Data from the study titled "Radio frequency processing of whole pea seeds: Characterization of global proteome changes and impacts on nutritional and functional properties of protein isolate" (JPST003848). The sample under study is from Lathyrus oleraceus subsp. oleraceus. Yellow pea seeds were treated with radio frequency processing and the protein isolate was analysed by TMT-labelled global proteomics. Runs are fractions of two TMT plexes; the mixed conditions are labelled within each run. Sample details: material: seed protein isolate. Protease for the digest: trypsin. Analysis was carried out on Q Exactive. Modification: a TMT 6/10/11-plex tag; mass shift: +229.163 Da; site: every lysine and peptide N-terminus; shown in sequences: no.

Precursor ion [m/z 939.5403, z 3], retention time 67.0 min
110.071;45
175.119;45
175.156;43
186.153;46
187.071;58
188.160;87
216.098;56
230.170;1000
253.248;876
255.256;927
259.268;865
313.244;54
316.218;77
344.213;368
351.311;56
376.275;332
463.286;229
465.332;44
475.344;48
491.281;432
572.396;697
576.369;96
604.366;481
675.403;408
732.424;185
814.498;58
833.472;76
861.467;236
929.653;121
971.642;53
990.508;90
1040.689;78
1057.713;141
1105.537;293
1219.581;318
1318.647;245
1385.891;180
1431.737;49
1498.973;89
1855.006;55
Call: NFLAGEEDNVISQIQKPVK
Probability: 99%
Runners-up: none
Mods: only the fixed ones
Elemental formula: C118[13C]12H213N28[15N]3O37
Calculated mass: 2815.6052 Da
Error: -2.2 ppm
Intensity explained: 67%
Bonds covered: 16 of 18
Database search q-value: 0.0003
Ions assigned:
| m/z | ion |
|---|---|
| 187.07 | int. GE |
| 216.10 | int. SQ |
| 230.17 | tag ion |
| 316.22 | a1 |
| 344.21 | b1 |
| 376.28 | y1 |
| 463.29 | a2 |
| 465.33 | y4^2 |
| 475.34 | y2 |
| 491.28 | b2 |
| 572.40 | y3 |
| 576.37 | a3 |
| 604.37 | b3 |
| 675.40 | b4 |
| 732.42 | b5 |
| 833.47 | a6 |
| 861.47 | b6 |
| 929.65 | y4 |
| 990.51 | b7 |
| 1040.69 | y5-NH3 |
| 1057.71 | y5 |
| 1105.54 | b8 |
| 1219.58 | b9 |
| 1318.65 | b10 |
| 1385.89 | y8 |
| 1431.74 | b11 |
| 1498.97 | y9 |